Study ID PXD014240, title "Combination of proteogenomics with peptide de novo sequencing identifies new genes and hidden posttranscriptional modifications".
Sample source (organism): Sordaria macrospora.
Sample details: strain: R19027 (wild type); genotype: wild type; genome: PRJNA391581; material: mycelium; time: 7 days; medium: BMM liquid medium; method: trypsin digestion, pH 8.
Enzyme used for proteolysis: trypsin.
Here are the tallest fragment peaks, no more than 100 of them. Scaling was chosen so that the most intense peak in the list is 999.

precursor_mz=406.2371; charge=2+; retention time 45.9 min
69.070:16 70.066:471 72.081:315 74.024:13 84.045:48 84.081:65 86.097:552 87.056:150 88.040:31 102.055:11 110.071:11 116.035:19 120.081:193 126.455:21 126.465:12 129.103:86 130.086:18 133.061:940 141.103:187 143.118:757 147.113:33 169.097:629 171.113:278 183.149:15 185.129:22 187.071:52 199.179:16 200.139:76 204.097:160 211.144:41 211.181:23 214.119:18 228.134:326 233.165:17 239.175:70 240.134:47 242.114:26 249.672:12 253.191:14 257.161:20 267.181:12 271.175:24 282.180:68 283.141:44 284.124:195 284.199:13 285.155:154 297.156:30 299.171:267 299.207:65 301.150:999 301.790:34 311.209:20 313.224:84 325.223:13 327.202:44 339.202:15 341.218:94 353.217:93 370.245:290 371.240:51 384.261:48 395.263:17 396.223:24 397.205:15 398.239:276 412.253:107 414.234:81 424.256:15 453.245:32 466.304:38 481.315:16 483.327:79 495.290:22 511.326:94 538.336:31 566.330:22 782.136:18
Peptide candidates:
1) AVGGIIPAN | 99%
Modified residues: none
Precursor error: -0.4 ppm
Share of listed intensity explained: 80%
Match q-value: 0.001
Source protein: peptidylprolyl isomerase (SMACR_04446, A0A8S8ZUN0)
Species: Sordaria macrospora
Precursor neutral mass: 810.460 Da
Order not shown by the fragments: A1-V2
Fragment assignments:
70.066	Imm-P
72.081	Imm-V
86.097	Imm-L/I
87.056	Imm-N
116.035	y1-17
133.061	y1
141.103	internal PA-28
143.118	a2
169.097	internal PA
171.113	b2
183.149	internal IP-28
187.071	y2-17
200.139	a3
204.097	y2
211.144	internal IP
214.119	internal VGG
228.134	b3
257.161	a4
282.180	internal IPA
283.141	y3-18
284.124	y3-17
284.199	internal GII
285.155	b4
301.150	y3
327.202	internal VGGI
341.218	internal GGII
370.245	a5
395.263	internal IIPA
396.223	y4-18
397.205	y4-17
398.239	b5
414.234	y4
483.327	a6
511.326	b6